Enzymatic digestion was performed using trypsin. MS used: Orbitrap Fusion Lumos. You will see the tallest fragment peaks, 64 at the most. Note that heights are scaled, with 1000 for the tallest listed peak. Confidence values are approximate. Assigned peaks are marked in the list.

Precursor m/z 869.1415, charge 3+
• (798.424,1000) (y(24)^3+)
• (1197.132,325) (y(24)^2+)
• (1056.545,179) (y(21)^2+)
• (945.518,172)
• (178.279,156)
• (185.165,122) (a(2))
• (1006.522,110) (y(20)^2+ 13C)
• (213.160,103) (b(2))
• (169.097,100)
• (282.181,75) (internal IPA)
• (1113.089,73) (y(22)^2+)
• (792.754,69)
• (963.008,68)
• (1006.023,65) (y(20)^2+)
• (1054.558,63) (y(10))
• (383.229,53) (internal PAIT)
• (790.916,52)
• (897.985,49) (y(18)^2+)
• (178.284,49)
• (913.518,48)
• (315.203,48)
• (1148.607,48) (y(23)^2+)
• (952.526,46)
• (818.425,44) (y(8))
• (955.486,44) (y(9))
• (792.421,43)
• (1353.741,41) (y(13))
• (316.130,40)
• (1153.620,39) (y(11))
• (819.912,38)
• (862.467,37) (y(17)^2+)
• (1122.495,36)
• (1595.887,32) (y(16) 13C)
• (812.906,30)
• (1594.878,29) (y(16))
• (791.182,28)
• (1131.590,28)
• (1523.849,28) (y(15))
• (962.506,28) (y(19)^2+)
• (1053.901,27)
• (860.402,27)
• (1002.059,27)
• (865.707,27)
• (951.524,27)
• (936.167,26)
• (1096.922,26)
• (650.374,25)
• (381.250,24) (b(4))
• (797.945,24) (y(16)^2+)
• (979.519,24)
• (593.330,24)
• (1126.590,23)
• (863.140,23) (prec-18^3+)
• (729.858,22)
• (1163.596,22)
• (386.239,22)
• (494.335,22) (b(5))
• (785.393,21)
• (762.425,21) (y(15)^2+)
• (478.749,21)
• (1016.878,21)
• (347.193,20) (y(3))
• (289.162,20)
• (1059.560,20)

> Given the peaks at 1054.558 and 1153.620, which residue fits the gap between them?
The residue mass of valine (V) is 99.068, which matches the gap of 99.062.

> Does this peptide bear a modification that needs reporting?
None to report.

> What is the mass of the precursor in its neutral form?
It comes to 2604.403 Da, via (m/z − 1.00728) × 3.

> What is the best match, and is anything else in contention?
VIPAITSEAEAGISLVVHSEALAAEK [firm, 99%]